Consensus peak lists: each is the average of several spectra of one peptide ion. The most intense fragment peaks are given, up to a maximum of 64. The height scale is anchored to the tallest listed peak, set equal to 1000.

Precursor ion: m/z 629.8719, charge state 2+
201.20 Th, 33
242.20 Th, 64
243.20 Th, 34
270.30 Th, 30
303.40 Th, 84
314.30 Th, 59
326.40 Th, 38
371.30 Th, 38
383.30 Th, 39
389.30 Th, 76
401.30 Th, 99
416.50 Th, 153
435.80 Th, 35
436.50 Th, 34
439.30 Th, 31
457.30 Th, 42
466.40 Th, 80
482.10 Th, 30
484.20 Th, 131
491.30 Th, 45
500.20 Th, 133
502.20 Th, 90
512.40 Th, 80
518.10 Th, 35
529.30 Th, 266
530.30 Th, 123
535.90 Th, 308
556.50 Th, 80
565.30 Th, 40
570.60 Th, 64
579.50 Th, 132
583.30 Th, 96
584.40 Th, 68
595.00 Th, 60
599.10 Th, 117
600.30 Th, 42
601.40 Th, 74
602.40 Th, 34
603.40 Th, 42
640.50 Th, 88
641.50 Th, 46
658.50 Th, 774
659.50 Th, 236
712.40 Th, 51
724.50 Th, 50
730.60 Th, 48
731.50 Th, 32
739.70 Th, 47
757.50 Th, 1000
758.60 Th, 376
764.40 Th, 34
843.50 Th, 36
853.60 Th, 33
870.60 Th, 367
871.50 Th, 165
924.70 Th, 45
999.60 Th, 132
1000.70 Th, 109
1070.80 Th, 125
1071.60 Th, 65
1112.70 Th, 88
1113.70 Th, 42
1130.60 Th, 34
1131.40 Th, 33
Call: TSAELVEIIRK (confidence 0.99)
Mods: none | Chemical formula: C55H99N15O18 | Monoisotopic mass: 1257.7293 Da | Bonds covered: 10 of 10 | Stretches of unproven order: none
Fragment matches: b3-H2O+ (242.20) | y2+ (303.40) | b4-H2O+ (371.30) | b4+ (389.30) | y3+ (416.50) | y7++ (435.80) | b5-H2O+ (484.20) | b5+ (502.20) | y4-NH3+ (512.40) | y4+ (529.30) | y4+ iso1 (530.30) | y9++ (535.90) | y10++ (579.50) | b6-H2O+ (583.30) | b6+ (601.40) | b6+ iso1 (602.40) | y5-H2O+ (640.50) | y5+ (658.50) | y5+ iso1 (659.50) | b7-H2O+ (712.40) | b7+ (730.60) | y6+ (757.50) | y6+ iso1 (758.60) | b8+ (843.50) | y7-NH3+ (853.60) | y7+ (870.60) | y7+ iso1 (871.50) | y8+ (999.60) | y9+ (1070.80) | b10+ (1112.70) | b10+ iso1 (1113.70)

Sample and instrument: The material is from Schizosaccharomyces pombe. Peptide fragmentation: CID. Fragment m/z values are accurate only to about 0.5.